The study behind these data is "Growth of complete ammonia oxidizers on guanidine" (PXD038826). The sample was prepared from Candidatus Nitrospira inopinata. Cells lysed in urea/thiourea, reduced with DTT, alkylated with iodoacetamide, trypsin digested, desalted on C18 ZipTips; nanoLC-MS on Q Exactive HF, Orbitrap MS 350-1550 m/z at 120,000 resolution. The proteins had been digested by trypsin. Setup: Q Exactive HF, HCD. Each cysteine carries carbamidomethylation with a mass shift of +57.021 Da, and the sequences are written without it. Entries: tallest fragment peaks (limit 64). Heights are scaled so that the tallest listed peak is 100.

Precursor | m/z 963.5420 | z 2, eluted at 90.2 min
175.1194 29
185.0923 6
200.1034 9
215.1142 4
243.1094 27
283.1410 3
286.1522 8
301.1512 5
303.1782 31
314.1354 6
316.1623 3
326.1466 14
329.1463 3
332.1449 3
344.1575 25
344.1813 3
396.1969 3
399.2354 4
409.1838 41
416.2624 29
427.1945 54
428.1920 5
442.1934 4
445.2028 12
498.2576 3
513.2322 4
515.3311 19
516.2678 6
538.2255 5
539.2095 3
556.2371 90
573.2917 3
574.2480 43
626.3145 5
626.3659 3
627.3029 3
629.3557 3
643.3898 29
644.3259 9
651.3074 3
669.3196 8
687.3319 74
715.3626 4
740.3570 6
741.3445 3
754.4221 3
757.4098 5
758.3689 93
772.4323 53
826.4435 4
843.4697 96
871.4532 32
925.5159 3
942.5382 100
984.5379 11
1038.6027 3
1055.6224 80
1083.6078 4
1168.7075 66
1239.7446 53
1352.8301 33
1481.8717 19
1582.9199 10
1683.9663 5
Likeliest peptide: [Carbamyl]-AQTTELALLVAEQVLQR
Reliability: 90%
Elemental formula: C83H144N24O28 | Precursor error: +5.8 ppm | Share of listed intensity explained: 90% | Cleavages seen: 15 of 16 | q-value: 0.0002 | Protein's organism: Candidatus Nitrospira
Peak identities:
175.1194 → y1
303.1782 → y2
416.2624 → y3
515.3311 → y4
643.3898 → y5
772.4323 → y6
843.4697 → y7
942.5382 → y8
1055.6224 → y9
1168.7075 → y10
1239.7446 → y11
1352.8301 → y12
1481.8717 → y13
1582.9199 → y14
1683.9663 → y15
243.1094 → b2
344.1575 → b3
445.2028 → b4
574.2480 → b5
687.3319 → b6
758.3689 → b7
871.4532 → b8
984.5379 → b9
1083.6078 → b10
286.1522 → y2-NH3
399.2354 → y3-NH3
626.3659 → y5-NH3
754.4221 → y6-H2O
826.4435 → y7-NH3
925.5159 → y8-NH3
1038.6027 → y9-NH3
326.1466 → b3-H2O
427.1945 → b4-H2O
556.2371 → b5-H2O
669.3196 → b6-H2O
740.3570 → b7-H2O
741.3445 → b7-NH3
215.1142 → a2
316.1623 → a3
314.1354 → int(TTE-H2O)
329.1463 → int(AEQ)
332.1449 → int(TTE)
344.1813 → int(TEL)